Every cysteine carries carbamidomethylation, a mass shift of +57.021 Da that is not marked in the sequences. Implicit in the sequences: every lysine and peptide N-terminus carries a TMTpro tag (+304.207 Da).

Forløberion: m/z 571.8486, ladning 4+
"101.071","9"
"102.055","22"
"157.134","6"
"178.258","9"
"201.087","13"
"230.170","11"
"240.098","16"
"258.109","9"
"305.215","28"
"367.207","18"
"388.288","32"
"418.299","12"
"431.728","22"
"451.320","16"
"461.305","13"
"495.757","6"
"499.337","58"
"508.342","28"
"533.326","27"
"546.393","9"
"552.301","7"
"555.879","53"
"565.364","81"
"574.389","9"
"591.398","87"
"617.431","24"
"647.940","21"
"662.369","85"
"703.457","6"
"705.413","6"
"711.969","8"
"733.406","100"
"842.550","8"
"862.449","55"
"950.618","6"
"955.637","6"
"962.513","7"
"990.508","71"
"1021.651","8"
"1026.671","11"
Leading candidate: LDEAEQLALKGGK
P(correct): 0.50
Not ruled out: LDEAEQIALKGGK, 0.50
Leucine and isoleucine cannot be told apart here.
Neutral mass: 2283.365 Da
Fragment matches for the first candidate: 101.07 (immonium Q) | 102.06 (immonium E) | 201.09 (int. EA) | 240.10 (int. EQ-H2O) | 258.11 (int. EQ) | 305.22 (tag ion) | 418.30 (b1) | 451.32 (y1) | 499.34 (y4 2+) | 508.34 (y2) | 533.33 (b2) | 546.39 (int. LK) | 555.88 (y5 2+) | 565.36 (y3) | 591.40 (y6 2+) | 617.43 (int. ALK) | 647.94 (y7 2+) | 662.37 (b3) | 703.46 (y8-NH3 2+) | 705.41 (a4) | 711.97 (y8 2+) | 733.41 (b4) | 862.45 (b5) | 962.51 (a6) | 990.51 (b6)

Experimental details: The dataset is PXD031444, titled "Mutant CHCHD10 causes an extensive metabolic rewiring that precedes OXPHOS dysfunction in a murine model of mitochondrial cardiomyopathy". This one is from Mus musculus. Sample details: material: heart. Digestion protease: trypsin. Instrument and fragmentation method: Orbitrap Fusion Lumos, HCD.